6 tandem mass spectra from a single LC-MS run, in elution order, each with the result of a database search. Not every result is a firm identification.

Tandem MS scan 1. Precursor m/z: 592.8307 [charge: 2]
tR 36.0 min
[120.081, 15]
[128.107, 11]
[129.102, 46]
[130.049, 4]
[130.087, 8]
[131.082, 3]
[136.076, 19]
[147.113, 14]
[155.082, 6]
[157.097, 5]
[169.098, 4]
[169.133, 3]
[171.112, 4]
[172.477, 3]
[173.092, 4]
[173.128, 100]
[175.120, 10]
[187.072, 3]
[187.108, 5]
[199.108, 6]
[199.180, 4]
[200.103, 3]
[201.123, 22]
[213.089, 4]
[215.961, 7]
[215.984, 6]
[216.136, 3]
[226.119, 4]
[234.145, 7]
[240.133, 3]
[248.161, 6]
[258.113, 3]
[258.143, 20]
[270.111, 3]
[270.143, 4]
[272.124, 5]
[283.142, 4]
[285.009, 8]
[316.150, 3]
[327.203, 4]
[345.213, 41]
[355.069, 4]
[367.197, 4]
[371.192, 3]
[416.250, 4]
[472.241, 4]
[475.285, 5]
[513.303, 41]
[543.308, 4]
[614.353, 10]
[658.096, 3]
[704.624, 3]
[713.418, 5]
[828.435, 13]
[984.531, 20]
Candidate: not identified

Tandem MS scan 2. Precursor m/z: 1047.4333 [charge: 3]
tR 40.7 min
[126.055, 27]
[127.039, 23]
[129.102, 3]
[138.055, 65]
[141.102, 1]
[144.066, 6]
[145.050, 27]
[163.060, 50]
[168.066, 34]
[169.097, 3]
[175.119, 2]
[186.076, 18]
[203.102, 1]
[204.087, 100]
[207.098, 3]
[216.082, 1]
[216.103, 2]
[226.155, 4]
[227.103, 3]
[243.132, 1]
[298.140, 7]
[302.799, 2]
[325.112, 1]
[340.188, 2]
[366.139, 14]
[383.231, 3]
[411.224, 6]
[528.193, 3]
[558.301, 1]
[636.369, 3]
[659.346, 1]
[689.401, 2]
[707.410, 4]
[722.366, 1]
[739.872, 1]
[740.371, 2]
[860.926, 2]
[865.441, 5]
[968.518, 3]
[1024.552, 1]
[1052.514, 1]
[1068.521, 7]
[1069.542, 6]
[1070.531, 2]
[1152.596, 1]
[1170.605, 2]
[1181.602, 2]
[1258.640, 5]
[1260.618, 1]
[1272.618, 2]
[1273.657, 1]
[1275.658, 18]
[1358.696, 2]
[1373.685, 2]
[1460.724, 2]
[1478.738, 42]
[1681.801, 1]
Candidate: no confident match

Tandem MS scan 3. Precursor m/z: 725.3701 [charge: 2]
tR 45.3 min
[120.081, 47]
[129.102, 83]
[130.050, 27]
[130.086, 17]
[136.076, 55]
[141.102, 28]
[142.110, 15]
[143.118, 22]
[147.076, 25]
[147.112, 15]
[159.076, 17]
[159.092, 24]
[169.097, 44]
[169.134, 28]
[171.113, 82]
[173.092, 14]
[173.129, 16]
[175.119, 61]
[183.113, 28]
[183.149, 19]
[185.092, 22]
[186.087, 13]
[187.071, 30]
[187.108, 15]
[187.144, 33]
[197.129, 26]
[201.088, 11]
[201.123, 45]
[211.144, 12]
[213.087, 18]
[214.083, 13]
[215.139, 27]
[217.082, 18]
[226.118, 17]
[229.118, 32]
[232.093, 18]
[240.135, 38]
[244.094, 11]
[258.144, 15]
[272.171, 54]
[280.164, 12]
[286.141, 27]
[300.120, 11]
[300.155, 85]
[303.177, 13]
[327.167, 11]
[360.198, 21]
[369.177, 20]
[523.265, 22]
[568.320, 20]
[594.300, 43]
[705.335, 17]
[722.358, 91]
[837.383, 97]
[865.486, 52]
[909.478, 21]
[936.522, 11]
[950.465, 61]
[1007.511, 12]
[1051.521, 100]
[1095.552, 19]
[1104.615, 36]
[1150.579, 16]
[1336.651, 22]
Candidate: no peptide assigned

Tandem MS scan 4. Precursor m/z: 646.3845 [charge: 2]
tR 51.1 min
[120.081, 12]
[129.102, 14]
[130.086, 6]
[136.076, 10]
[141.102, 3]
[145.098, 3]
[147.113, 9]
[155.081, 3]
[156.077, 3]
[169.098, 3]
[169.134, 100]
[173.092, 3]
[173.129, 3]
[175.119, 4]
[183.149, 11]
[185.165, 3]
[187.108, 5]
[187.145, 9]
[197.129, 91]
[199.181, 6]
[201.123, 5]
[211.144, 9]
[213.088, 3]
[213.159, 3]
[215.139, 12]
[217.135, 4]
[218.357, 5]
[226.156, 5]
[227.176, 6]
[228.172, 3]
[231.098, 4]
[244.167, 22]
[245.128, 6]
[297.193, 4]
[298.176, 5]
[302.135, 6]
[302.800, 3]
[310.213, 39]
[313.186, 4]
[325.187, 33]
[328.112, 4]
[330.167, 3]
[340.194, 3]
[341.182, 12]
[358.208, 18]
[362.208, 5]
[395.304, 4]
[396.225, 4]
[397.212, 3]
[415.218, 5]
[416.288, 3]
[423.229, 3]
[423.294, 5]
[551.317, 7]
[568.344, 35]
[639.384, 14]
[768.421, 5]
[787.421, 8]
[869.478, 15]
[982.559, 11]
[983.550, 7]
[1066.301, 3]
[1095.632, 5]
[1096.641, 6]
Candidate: unassigned

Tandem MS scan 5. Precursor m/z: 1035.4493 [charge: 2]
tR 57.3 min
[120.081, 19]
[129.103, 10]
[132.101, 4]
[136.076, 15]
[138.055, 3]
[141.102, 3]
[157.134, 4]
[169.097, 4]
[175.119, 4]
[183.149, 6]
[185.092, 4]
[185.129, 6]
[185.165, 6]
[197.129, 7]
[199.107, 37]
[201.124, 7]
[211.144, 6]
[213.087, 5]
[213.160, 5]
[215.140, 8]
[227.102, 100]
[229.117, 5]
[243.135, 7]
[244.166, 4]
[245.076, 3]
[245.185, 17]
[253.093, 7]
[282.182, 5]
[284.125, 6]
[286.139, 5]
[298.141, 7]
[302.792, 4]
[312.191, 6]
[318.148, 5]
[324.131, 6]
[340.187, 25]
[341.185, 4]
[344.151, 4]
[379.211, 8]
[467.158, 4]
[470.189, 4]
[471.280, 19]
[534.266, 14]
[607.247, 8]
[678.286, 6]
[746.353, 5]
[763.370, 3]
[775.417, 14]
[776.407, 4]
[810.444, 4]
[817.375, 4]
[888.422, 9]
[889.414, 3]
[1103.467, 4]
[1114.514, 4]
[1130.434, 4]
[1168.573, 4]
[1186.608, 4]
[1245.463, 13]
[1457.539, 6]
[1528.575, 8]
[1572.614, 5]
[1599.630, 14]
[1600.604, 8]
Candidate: unknown

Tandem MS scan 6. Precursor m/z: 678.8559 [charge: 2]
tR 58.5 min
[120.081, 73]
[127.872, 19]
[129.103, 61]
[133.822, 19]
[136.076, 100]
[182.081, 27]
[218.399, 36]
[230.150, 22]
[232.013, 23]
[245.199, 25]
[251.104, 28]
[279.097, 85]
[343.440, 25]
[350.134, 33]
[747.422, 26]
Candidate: YDAFLASDTLIK
Confidence in the match: 0.85
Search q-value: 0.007
Fragment matches:
136.076,immonium Y
279.097,b2
120.081,immonium F
129.103,y1-18
350.134,b3
251.104,a2
747.422,y7

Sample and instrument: Sample details: material: conidial surface peptides (trypsin shaving); medium: potato dextrose agar. Proteins were proteolysed with trypsin. The spectra were recorded on Q Exactive HF.